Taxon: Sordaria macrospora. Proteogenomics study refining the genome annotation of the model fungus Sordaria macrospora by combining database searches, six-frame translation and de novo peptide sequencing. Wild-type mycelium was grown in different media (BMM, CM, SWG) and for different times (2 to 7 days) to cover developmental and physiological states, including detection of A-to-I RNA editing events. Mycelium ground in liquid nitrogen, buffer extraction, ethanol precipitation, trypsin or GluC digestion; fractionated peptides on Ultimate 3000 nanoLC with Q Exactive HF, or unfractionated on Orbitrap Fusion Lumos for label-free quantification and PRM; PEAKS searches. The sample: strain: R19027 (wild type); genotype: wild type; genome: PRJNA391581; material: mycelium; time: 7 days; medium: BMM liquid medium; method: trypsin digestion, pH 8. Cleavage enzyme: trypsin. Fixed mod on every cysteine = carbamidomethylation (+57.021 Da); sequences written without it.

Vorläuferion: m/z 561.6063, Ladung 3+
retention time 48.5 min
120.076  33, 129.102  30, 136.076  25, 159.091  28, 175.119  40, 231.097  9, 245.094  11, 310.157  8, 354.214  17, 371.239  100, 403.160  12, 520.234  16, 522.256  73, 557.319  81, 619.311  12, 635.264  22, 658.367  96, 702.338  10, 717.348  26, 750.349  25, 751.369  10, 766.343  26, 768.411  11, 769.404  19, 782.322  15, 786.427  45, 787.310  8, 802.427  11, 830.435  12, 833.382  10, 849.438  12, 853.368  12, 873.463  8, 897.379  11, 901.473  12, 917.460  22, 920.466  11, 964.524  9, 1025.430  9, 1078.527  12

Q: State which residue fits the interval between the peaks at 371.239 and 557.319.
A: With a residue mass of 186.079, tryptophan (W) matches the gap of 186.080.

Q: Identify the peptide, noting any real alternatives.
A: KTEYPM[+15.9949]MQTWPVR
Confidence in the match: 90%
Other candidates: KTEYPMM[+15.9949]QTWPVR [5%]
Too few site-determining ions to place the modification firmly.

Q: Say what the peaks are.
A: {"136.076": "imm(Y)", "159.091": "imm(W)", "175.119": "y1", "231.097": "internal-TE", "245.094": "internal-PM[+15.9949]", "310.157": "b5²⁺", "354.214": "y3-NH3", "371.239": "y3", "522.256": "b4", "557.319": "y4", "619.311": "b5", "658.367": "y5", "766.343": "b6", "768.411": "y6-H2O", "769.404": "y6-NH3", "786.427": "y6", "833.382": "b7-CH4SO", "897.379": "b7", "917.460": "y7", "1025.430": "b8"}
Probably mixed in: CFRPVGLAFDSEER (3+, m/z 561.60): y4 520.234, y5 635.264, b6 717.348, b7 830.435, y7 853.368, b8 901.473